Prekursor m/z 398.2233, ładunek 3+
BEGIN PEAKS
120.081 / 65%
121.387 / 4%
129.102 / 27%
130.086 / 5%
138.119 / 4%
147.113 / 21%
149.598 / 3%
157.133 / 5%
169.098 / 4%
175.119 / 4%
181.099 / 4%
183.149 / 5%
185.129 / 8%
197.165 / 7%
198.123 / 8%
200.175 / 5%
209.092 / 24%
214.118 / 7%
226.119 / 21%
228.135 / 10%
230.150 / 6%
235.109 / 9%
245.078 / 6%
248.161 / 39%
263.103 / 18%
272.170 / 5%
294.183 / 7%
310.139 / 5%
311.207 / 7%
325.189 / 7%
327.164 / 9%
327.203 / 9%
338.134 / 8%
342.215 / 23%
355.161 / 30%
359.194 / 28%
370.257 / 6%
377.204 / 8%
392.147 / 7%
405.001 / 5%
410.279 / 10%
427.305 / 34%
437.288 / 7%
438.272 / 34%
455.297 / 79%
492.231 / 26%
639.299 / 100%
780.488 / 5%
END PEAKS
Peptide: KVNLVFDETK
Assignment confidence: firm, 99%
PTMs: none; Error: -1.6 ppm; Matched intensity: 75%; Backbone bonds with an ion: 7 of 9; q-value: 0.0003; Measured neutral mass: 1191.648 Da; Stretches of unproven order: K1-N3
Annotation: 120.081 -> immonium F, 129.102 -> y1-H2O, 130.086 -> y1-NH3, 147.113 -> y1, 200.175 -> a2, 214.118 -> int(VN), 228.135 -> int(NL), 230.150 -> y2-H2O, 235.109 -> int(FD-CO), 245.078 -> int(DE), 248.161 -> y2, 263.103 -> int(FD), 325.189 -> b3-NH3, 327.203 -> int(VNL), 342.215 -> b3, 359.194 -> y3-H2O, 377.204 -> y3, 392.147 -> int(FDE), 427.305 -> a4, 437.288 -> b4-H2O, 438.272 -> b4-NH3, 455.297 -> b4, 492.231 -> y4, 639.299 -> y5

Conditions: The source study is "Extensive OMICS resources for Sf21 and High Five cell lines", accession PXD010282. The study covers Spodoptera frugiperda and Trichoplusia ni. Conditions of this sample: strain: High Five; material: cells; extract: tryptic peptides, high pH reversed-phase prefractionated; method: MaxQuant Andromeda peak list, HCD FTMS. The enzyme used for digestion was trypsin. Fragments with a clear isotope pattern were recalculated as singly charged ions.